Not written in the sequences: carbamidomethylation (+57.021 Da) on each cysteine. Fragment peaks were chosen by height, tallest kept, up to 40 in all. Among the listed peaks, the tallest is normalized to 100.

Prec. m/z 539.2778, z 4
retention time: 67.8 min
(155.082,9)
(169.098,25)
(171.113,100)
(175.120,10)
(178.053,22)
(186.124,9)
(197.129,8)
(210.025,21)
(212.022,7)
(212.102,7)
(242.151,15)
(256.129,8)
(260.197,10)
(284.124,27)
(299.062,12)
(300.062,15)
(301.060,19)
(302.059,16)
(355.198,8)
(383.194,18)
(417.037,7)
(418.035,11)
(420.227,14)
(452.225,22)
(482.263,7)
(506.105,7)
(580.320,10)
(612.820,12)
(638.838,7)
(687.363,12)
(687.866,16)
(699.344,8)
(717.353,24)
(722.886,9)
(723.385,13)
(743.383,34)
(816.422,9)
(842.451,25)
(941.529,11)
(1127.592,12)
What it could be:
  GKTAAGSSGVNPGEVVYKYNR [0.99]
Mods: none | Formula: C93H148N28O31 | Calculated monoisotopic mass: 2153.0865 Da | Precursor error: -2.1 ppm | Species: Leishmania tarentolae | Neutral mass: 2153.082 Da
Peaks accounted for: 743.383 y5, 284.124 int(PGE), 169.098 b2-NH3, 842.451 y6, 717.353 b9, 452.225 y3, 383.194 int(PGEV), 1127.592 y9, 612.820 y10++, 941.529 y7, 580.320 y4, 175.120 y1, 186.124 b2, 816.422 b10, 699.344 b9-H2O, 482.263 int(PGEVV)

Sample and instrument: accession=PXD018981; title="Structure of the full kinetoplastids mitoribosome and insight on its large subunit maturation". Organisms in this study: Leishmania tarentolae and Trypanosoma cruzi cruzi. Protein digestion was performed with trypsin. Which instrument? Q Exactive.